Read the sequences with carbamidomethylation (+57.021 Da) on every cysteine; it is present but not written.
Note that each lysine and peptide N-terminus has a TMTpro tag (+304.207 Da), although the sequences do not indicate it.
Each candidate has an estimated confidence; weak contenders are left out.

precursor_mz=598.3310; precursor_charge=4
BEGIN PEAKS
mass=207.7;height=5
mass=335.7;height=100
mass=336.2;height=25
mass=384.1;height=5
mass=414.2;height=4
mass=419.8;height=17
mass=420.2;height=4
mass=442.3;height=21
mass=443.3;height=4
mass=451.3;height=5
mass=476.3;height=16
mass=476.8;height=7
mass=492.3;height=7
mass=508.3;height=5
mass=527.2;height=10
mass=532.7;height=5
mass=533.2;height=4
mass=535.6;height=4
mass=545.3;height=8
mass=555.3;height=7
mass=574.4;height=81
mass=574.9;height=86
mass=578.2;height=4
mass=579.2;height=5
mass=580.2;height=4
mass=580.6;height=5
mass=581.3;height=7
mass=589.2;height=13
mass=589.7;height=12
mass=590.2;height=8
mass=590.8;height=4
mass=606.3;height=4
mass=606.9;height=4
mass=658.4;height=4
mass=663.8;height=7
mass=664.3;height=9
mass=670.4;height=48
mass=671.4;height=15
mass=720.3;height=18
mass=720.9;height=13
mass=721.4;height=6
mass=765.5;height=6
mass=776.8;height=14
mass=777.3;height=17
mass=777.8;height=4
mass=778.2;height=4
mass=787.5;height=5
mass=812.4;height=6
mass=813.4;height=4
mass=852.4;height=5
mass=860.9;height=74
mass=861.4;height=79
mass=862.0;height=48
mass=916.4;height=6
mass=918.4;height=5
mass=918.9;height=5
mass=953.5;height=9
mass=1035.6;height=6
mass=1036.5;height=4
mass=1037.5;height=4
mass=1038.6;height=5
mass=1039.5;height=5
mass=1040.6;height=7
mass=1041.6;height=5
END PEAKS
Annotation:
ion	m/z
y5	545.3
y6	658.4
y7	787.5
y8	916.4
y11^2	606.3
y12^2	664.3
y13^2	720.3
y14^2	777.3
y16^2	861.4
y16^3	574.4
b1	442.3
b2	555.3
b3	670.4
b3^2	335.7
b5^2	419.8
b6^2	476.3
a1	414.2
b1 M+1	443.3
b3 M+1	671.4
Possible peptides:
1. HLDPALLDSAHEELSLLGR (confidence 99%)
Calculated monoisotopic mass: 2389.2926 Da | Backbone bonds with an ion: 11 of 18 | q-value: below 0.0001 | Protein: Acyl-CoA dehydrogenase (KY5_6350c, A0A291QII2) | Protein positions: 34-52 | Taxon: Streptomyces formicae | Order taken from the database: P4-A5, S9-H11, S15-R19

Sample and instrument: Source species: Streptomyces formicae. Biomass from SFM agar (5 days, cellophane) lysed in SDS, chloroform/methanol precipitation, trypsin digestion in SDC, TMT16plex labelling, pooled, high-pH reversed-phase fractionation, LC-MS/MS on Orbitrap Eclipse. Sample conditions: material: whole-cell biomass; medium: SFM agar; time: 5 days growth. Proteins were digested with trypsin. Fragmentation: CID; instrument: Orbitrap Eclipse. Fragment m/z values are accurate only to about 0.5.